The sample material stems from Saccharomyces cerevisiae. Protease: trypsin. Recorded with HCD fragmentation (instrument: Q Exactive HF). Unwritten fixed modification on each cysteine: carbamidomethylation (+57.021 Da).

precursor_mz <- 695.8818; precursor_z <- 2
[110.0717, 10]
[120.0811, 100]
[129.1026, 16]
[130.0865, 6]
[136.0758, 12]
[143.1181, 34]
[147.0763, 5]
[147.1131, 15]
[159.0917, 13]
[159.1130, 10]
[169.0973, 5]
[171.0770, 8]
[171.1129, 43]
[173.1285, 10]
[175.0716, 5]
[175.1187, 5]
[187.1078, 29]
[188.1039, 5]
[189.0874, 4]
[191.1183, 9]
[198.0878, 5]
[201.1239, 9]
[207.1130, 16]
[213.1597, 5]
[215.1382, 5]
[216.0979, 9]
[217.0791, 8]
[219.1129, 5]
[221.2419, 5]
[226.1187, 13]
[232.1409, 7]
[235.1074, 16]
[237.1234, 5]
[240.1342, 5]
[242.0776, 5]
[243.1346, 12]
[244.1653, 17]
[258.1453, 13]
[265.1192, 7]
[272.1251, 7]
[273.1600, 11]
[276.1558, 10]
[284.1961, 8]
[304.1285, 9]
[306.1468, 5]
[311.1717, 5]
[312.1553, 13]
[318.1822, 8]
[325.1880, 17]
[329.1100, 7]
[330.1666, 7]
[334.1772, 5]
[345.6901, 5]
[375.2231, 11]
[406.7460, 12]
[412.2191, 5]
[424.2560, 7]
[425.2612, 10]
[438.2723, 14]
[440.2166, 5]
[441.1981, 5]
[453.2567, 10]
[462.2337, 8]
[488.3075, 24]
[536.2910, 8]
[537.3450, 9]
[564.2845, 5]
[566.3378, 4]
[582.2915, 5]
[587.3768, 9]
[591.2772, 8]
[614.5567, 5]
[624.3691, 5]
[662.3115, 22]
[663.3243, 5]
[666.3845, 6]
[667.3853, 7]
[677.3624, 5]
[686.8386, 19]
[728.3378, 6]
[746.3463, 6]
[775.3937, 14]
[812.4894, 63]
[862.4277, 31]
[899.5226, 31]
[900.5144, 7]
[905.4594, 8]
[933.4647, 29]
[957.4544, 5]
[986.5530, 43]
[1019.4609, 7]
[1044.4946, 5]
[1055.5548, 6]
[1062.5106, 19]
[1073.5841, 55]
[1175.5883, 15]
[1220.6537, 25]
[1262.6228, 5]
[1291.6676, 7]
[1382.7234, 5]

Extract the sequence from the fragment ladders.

Precursor: m/z 695.8818; charge: 2+; neutral mass: 1389.749 Da.

In the y series, reading runs from the C-terminus and begins at water plus a proton (19.018):
y1 147.1131: +128.0953 = K
y2 276.1558: +129.0427 = E
y3 375.2231: +99.0673 = V
y4 488.3075: +113.0844 = L/I
y5 587.3768: +99.0693 = V
y7 812.4894: +225.1126 = a gap that could be P + Q
y8 899.5226: +87.0332 = S
y9 986.5530: +87.0304 = S
y10 1073.5841: +87.0311 = S
y11 1220.6537: +147.0696 = F
Last y -> MH+ (whole peptide): 170.10 = a gap that could be A + V, or G + L/I

The b ions, taken from the N-terminus, build up from a proton (1.007):
b2 171.1129: +170.1056 = a gap that could be A + V, or G + L/I
b3 318.1822: +147.0693 = F

Together the steps give <gap 170.1056>FSSS<gap 225.1126>VLVEK, with each open stretch written as its mass. Leu and Ile weigh the same, so both are written L.

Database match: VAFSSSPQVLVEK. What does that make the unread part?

VA weighs 170.106, for the gap of 170.1056.
PQ weighs 225.111, for the gap of 225.1126.
Total: 1389.750 Da calculated, 1389.749 Da from the precursor.

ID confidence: confident, 99%
Matched peaks:
- 147.1131: y1
- 276.1558: y2
- 375.2231: y3
- 488.3075: y4
- 587.3768: y5
- 812.4894: y7
- 406.7460: y7++
- 899.5226: y8
- 986.5530: y9
- 1073.5841: y10
- 1220.6537: y11
- 171.1129: b2
- 318.1822: b3
- 129.1026: y1-H2O
- 130.0865: y1-NH3
- 258.1453: y2-H2O
- 143.1181: a2
- 147.0763: SS-CO internal
- 175.0716: SS internal
- 191.1183: AF-CO internal
- 207.1130: FS-CO internal
- 213.1597: VL internal
- 219.1129: AF internal
- 226.1187: PQ internal
- 235.1074: FS internal
- 272.1251: SSP internal
- 306.1468: AFS internal
- 325.1880: PQV internal
- 412.2191: SPQV internal
- 438.2723: PQVL internal
- 666.3845: PQVLVE internal
- 120.0811: imm F